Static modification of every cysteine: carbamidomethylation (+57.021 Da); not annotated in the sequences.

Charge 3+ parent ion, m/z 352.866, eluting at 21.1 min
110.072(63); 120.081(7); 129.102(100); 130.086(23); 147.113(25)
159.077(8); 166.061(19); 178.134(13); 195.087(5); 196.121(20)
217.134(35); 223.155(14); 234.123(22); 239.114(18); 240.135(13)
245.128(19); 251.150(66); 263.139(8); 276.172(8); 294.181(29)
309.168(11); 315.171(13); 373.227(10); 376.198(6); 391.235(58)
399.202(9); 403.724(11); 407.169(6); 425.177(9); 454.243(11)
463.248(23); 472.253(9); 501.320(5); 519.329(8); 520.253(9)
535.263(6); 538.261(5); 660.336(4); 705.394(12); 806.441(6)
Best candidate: LHTGEKPFK
ID confidence: low
Other contenders: IHTGEKPFK [low]
Labelled peaks (top candidate):
147.113 → y1
294.181 → y2
391.235 → y3
196.121 → y3^2
519.329 → y4
705.394 → y6
806.441 → y7
403.724 → y7^2
472.253 → y8^2
315.171 → y8^3
251.150 → b2
538.261 → b5
129.102 → y1-18
130.086 → y1-17
276.172 → y2-18
501.320 → y4-18
463.248 → y8-18^2
520.253 → b5-18
223.155 → a2
159.077 → internal TG
217.134 → internal PF-28
239.114 → internal HT
245.128 → internal PF
425.177 → internal HTGE
110.072 → imm(H)
120.081 → imm(F)

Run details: The sample was sourced from Homo sapiens. The peptides come from proteins digested with trypsin. Note that fragmentation was by HCD.